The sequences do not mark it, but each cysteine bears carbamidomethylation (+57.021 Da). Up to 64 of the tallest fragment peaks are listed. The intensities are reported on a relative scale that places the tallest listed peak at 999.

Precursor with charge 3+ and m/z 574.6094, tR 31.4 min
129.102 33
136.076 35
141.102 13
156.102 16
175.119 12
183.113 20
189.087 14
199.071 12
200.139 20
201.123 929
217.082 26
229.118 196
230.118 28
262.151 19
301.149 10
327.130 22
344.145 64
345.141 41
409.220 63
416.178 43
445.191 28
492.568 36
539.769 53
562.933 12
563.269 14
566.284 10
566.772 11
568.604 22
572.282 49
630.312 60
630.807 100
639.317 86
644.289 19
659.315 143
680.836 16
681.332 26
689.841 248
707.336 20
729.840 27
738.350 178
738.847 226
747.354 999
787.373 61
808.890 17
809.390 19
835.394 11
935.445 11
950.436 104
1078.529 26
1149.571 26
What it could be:
1. DIDTQAKYQSYFSR: very strong, 99%
Intensity explained: 94%
Bonds covered: 12 of 13
Observed mass: 1720.806 Da
Peaks accounted for:
129.102 33 ?
136.076 35 immonium Y
141.102 13 ?
156.102 16 ?
175.119 12 y1
183.113 20 ?
189.087 14 DT-CO internal
199.071 12 DT-H2O internal
200.139 20 AK internal
201.123 929 a2
217.082 26 DT internal
229.118 196 b2
230.118 28 ?
262.151 19 y2
301.149 10 TQA internal
327.130 22 DTQ-H2O internal
344.145 64 b3
345.141 41 DTQ internal
409.220 63 y3
416.178 43 DTQA internal
445.191 28 b4
492.568 36 ?
539.769 53 y8++
562.933 12 ?
563.269 14 ?
566.284 10 y9-H2O++
566.772 11 b10-H2O++
568.604 22 precursor-H2O+++
572.282 49 y4
630.312 60 y10-H2O++
630.807 100 y10-NH3++
639.317 86 y10++
644.289 19 b6
659.315 143 y5
680.836 16 y11-H2O++
681.332 26 y11-NH3++
689.841 248 y11++
707.336 20 ?
729.840 27 ?
738.350 178 y12-H2O++
738.847 226 y12-NH3++
747.354 999 y12++
787.373 61 y6
808.890 17 ?
809.390 19 ?
835.394 11 ?
935.445 11 b8
950.436 104 y7
1078.529 26 y8
1149.571 26 y9

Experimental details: Experimental condition: run type: standard. Fragmentation by HCD. These are synthetic peptides, not a digest.